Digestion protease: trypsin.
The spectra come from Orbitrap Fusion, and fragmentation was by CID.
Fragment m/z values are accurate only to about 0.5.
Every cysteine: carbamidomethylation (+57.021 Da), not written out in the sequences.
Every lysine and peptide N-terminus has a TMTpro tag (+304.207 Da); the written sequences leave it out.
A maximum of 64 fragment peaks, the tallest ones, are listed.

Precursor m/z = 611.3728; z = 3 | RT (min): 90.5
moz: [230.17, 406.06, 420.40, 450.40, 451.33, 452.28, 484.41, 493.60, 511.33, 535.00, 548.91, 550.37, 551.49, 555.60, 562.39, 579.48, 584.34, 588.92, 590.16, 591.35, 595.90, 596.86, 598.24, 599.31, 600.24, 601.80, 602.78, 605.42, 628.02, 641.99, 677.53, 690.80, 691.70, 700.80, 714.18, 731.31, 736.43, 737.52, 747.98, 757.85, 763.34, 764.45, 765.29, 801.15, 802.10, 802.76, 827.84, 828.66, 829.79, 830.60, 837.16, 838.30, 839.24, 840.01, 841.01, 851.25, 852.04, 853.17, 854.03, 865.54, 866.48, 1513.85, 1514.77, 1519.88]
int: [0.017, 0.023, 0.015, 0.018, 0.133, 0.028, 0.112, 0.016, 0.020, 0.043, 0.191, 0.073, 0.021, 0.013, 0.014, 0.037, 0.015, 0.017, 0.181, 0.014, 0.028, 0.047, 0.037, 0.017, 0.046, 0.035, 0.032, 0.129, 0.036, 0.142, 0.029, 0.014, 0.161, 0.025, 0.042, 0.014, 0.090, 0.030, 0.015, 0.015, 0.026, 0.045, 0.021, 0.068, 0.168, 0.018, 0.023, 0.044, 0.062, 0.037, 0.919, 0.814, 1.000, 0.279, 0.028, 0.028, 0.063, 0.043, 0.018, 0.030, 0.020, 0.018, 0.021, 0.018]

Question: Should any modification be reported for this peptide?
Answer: No, there is none to report.

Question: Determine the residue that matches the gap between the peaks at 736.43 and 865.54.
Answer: Spacing 129.11 -> glutamate (E), residue mass 129.04.

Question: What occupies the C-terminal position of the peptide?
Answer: Lysine (K).

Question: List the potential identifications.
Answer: TKEEWVK
Posterior probability: 0.95

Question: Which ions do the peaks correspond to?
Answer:
406.06 → b1
451.33 → y1
452.28 → y1 M+1
484.41 → b3 2+
548.91 → b4 2+
550.37 → y2
551.49 → y2 M+1
605.42 → parent-H2O 3+
641.99 → b5 2+
691.70 → b6 2+
714.18 → y6 2+
736.43 → y3
737.52 → y3 M+1
865.54 → y4
866.48 → y4 M+1

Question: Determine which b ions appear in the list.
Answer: b1, b3, b4, b5 and b6.

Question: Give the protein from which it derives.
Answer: Utrophin (UTRN, P46939), residues 816 to 822.

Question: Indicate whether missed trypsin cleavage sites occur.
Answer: 1 missed: after K2.

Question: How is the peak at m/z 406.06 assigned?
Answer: m/z 406.06 corresponds to b1, i.e. the first residue (T), charge 1+.